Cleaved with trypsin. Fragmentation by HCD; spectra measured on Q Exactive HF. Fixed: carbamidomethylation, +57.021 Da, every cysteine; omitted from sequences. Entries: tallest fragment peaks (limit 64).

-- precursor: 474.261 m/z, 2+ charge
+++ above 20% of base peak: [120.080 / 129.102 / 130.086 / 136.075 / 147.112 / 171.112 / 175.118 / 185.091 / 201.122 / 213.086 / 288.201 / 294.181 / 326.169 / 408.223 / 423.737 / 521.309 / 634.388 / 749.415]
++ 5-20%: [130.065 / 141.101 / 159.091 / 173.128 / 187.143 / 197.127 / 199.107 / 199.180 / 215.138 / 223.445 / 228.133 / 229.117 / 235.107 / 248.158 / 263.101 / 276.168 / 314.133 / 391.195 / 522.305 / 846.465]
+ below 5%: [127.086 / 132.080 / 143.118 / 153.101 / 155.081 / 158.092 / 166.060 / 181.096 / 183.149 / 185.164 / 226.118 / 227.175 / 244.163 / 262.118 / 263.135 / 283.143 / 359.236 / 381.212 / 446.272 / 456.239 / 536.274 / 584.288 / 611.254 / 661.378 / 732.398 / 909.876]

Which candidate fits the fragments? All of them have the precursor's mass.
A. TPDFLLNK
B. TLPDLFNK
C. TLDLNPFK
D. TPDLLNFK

Candidate D: TPDLLNFK. Matching the b and y ions to the spectrum gives 8 for A, 6 for B, 5 for C and 10 for D.

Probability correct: 99%
Fragment ions:
* 120.080 = Imm-F
* 129.102 = y1-H2O
* 130.086 = y1-NH3
* 147.112 = y1
* 171.112 = a2
* 181.096 = b2-H2O
* 185.091 = int(PD-CO)
* 199.107 = b2
* 199.180 = int(LL-CO)
* 201.122 = int(DL-CO)
* 213.086 = int(PD)
* 227.175 = int(LL)
* 228.133 = int(LN)
* 229.117 = int(DL)
* 262.118 = int(NF)
* 276.168 = y2-H2O
* 294.181 = y2
* 314.133 = b3
* 326.169 = int(PDL)
* 391.195 = y3-NH3
* 408.223 = y3
* 423.737 = y7++
* 456.239 = int(DLLN)
* 521.309 = y4
* 634.388 = y5
* 749.415 = y6
* 846.465 = y7